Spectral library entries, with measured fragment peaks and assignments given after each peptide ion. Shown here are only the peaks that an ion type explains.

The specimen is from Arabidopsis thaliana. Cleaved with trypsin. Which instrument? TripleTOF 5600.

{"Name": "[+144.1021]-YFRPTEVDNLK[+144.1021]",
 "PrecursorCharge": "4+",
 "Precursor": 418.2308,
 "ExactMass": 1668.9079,
 "x": [136.074, 291.210, 308.171, 404.295, 501.308, 519.289, 576.800, 633.816, 938.493, 1152.585, 1249.611],
 "h": [81, 999, 75, 127, 61, 67, 214, 265, 339, 112, 196],
 "label": ["Imm-Y", "y1", "b1", "y2", "y3-NH3", "b7++", "b8++", "b9++", "b6", "b8", "b9-NH3"]}
Estimated confidence: 0.99

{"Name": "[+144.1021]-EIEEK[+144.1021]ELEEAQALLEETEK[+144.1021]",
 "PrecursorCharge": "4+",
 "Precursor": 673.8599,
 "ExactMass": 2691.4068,
 "x": [420.258, 503.298, 523.782, 645.327, 650.344, 761.389, 892.477, 1159.658, 1417.749, 1488.771, 1687.876],
 "h": [402, 272, 294, 306, 907, 247, 737, 213, 703, 450, 999],
 "label": ["y2", "y3-H2O", "b6++", "b4", "y4", "y5-H2O", "y6", "b7", "b9", "b10", "b12"]}
Estimated confidence: 0.99

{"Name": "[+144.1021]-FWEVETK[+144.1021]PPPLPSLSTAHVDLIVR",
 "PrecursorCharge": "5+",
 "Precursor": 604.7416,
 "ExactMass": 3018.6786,
 "x": [145.110, 175.117, 237.136, 405.254, 579.306, 595.820, 607.296, 615.386, 653.351, 706.370, 714.451, 835.426, 851.499, 922.563, 1023.599, 1110.640, 1407.780, 1612.917],
 "h": [274, 146, 122, 194, 201, 239, 999, 391, 170, 243, 423, 194, 218, 215, 215, 122, 530, 195],
 "label": ["intact tag", "y1", "internal-HV", "internal-PPPL", "a3", "b7-H2O++", "b3", "y5", "b8++", "b4", "y6", "b5", "y7", "y8", "y9", "y10", "y13", "b11"]}
Estimated confidence: 0.99